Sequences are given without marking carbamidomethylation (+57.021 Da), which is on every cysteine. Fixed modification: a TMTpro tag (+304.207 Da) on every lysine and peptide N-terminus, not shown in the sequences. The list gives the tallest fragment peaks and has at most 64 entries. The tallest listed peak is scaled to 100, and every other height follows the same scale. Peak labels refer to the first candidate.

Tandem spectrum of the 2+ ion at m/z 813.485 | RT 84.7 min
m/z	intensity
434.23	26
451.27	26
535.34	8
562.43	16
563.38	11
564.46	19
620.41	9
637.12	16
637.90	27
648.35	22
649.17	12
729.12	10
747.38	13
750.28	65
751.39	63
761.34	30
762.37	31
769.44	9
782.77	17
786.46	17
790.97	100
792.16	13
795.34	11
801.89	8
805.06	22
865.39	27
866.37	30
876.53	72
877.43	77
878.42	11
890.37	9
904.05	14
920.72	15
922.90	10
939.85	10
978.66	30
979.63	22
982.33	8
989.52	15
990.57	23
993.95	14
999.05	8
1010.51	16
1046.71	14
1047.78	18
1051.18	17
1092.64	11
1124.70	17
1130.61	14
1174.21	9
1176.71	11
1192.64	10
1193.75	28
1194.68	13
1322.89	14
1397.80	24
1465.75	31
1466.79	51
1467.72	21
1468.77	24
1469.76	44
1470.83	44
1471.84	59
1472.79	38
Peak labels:
ion	m/z
y1 +K	451.27
y3 +GT[+27.9949]	637.12
y4 +L	750.28
y5 +D	865.39
y6 +I	978.66
y8 +TL	1192.64
b1 +E	434.23
b2 +T	535.34
b3 +L	648.35
b4 +I	761.34
b5 +D	876.53
b6 +L	989.52
b7 +G	1046.71
a3 or y3-NH3	620.41
b3 isotope	649.17
y6 isotope	979.63
Top hit: ETLIDLGT[+27.9949]K
Confidence: 90%
Alternatives: nothing close
Modified residues: formylation on T8
Monoisotopic mass: 1624.9533 Da
Share of listed intensity explained: 26%
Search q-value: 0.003
Protein's organism: Mus musculus
Neutral mass: 1624.955 Da

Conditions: The sample was obtained from Mus musculus. Recorded for this sample: material: liver; mixed channels: liver from 8 mouse strains (129S1/SvImJ, A/J, C57BL/6J, CAST/EiJ, NOD/ShiLtJ, NZO/HlLtJ, PWK/PhJ, WSB/EiJ). The protease here was trypsin. The fragmentation method was CID, and the measurements were made on Orbitrap Eclipse. Low-resolution MS/MS; allow 0.5 m/z on fragment masses.